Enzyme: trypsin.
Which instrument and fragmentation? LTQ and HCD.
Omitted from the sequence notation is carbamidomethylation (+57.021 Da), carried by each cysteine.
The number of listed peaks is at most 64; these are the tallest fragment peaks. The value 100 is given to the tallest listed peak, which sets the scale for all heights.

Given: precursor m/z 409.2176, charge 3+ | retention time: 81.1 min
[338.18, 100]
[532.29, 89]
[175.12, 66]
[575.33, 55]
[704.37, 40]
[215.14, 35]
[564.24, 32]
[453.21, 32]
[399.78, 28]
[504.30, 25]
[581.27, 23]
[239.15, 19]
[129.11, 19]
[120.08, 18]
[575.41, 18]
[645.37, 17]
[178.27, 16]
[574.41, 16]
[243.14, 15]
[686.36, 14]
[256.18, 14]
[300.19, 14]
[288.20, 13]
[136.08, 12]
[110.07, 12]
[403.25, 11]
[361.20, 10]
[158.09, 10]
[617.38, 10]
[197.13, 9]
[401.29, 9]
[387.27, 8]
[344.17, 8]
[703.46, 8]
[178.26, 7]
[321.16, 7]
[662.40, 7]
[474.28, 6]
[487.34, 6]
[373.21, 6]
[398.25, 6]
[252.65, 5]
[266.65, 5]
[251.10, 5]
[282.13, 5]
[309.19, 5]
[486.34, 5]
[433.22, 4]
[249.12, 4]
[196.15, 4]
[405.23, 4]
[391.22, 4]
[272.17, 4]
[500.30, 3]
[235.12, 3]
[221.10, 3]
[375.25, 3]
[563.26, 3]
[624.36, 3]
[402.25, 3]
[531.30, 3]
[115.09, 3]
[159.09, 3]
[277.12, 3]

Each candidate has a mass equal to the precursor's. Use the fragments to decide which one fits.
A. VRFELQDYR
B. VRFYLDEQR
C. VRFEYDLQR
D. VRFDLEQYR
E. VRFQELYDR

A

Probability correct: 0.99
Peak assignments: 338.18 = y2+; 532.29 = b4+; 175.12 = y1+; 215.14 = internal EL-CO; 564.24 = y4-NH3+; 453.21 = y3+; 504.30 = a4+; 581.27 = y4+; 239.15 = b2-NH3+; 120.08 = immonium F; 645.37 = b5+; 243.14 = internal EL; 256.18 = b2+; 136.08 = immonium Y; 403.25 = b3+; 158.09 = y1-NH3+; 617.38 = a5+; 321.16 = y2-NH3+; 266.65 = b4++; 282.13 = y4-H2O++; 433.22 = internal RFE; 249.12 = internal FE-CO; 375.25 = a3+; 563.26 = y4-H2O+; 277.12 = internal FE